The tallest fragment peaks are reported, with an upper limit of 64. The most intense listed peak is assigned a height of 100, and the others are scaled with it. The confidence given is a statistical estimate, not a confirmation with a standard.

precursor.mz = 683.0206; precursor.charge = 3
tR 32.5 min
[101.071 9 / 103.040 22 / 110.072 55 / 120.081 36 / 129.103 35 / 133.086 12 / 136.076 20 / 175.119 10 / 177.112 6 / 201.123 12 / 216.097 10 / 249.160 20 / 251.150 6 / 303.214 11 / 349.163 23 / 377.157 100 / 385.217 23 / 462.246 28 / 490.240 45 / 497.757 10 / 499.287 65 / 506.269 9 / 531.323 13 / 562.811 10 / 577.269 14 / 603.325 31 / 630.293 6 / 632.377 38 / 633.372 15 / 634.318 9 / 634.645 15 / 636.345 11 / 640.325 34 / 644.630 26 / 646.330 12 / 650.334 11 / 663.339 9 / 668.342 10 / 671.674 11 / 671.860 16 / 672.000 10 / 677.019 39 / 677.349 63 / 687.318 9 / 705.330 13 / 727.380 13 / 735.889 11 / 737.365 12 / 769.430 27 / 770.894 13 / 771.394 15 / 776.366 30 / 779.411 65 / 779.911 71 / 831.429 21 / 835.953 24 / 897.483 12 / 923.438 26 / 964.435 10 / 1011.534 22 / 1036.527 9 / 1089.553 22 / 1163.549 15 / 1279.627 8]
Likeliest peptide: [-17.0265]-QQHLSQAFINQHTVERK
Confidence: confident, 99%
PTMs: cyclisation to pyroglutamate on the N-terminus; Elemental formula: C89H139N29O27; Protein match: Zinc finger CCCH domain-containing protein 8 (ZC3H8, Q8N5P1); Taxon: Homo sapiens
Ion assignments: y2 +RK = 303.214 | y4 +VE = 531.323 | y5 +T = 632.377 | y6 +H = 769.430 | y6^2+ = 385.217 | y7 +Q = 897.483 | y8 +N = 1011.534 | y8^2+ = 506.269 | y9^2+ +I = 562.811 | y10^2+ +F = 636.345 | y11^2+ +A = 671.860 | y12^2+ +Q = 735.889 | y13^2+ +S = 779.411 | y14^2+ +L = 835.953 | y15^3+ +H = 603.325 | b3 +[-17.0265]-QQH = 377.157 | b4 +L = 490.240 | b5 +S = 577.269 | b6 +Q = 705.330 | b7 +A = 776.366 | b8 +F = 923.438 | b9 +I = 1036.527 | y1-H2O = 129.103 | y8-NH3^2+ = 497.757 | y12-NH3^2+ = 727.380 | y13-NH3^2+ = 770.894 | b6-H2O = 687.318 | a3 = 349.163 | a4 = 462.246 | precursor-H2O^3+ = 677.019 | precursor-NH3^3+ = 677.349 | int(LS) = 201.123 | int(SQ) = 216.097 | int(HL) = 251.150 | imm. Q = 101.071 | imm. H = 110.072 | imm. F = 120.081 | y13-NH3^2+ iso1 = 771.394 | y13^2+ iso1 = 779.911

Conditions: Organism of origin: Homo sapiens. The sample: strain: HEK293T; medium: DMEM with 10% fetal calf serum and 2 mM glutamine; method: Q Exactive, HCD, label-free. The proteins had been digested by trypsin. Peptide fragmentation: HCD.